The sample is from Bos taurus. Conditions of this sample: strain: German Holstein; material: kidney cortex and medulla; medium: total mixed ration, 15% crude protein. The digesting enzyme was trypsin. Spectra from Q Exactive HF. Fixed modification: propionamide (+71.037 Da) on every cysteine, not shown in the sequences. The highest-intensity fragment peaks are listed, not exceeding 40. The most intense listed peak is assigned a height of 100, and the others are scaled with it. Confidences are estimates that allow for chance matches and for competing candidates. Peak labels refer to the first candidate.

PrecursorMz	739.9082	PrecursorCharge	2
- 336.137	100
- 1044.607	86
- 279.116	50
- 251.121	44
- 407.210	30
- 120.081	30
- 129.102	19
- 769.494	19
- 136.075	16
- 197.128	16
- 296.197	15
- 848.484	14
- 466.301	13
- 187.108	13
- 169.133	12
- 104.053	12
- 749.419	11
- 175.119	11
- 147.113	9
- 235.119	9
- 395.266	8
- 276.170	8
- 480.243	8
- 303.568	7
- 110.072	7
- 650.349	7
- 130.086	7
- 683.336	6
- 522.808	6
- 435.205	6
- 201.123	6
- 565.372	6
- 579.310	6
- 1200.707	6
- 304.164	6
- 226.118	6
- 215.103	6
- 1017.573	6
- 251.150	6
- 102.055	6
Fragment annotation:
147.113	y1 +K
480.243	y4 +N(deam)AF
579.310	y5 +V
650.349	y6 +A
749.419	y7 +V
848.484	y8 +V
1044.607	y10 +PV
522.808	y10++
1200.707	y12 +GV
279.116	b2 +MF
336.137	b3 +G
435.205	b4 +V
129.102	y1-H2O
130.086	y1-NH3
276.170	y2-H2O
251.121	a2
407.210	a4
169.133	int. VP-CO
187.108	int. VN(deam)-CO
197.128	int. VP
215.103	int. VN(deam)
296.197	int. VPV
304.164	int. FGV
395.266	int. VPVV
466.301	int. PVVVA
565.372	int. PVVVAV
104.053	immonium M
120.081	immonium F
Proposed peptide: MFGVPVVVAVN(deam)AFK (probable, 95%)
Calculated monoisotopic mass: 1477.8003 Da; Explained intensity: 84%; Bonds covered: 9 of 13; Source protein: C-1-tetrahydrofolate synthase, cytoplasmic (MTHFD1, A4FUD0); Protein positions: 747-760; Observed mass: 1477.802 Da; Residues the ladder does not order: M1-F2, P5-V6, N11-F13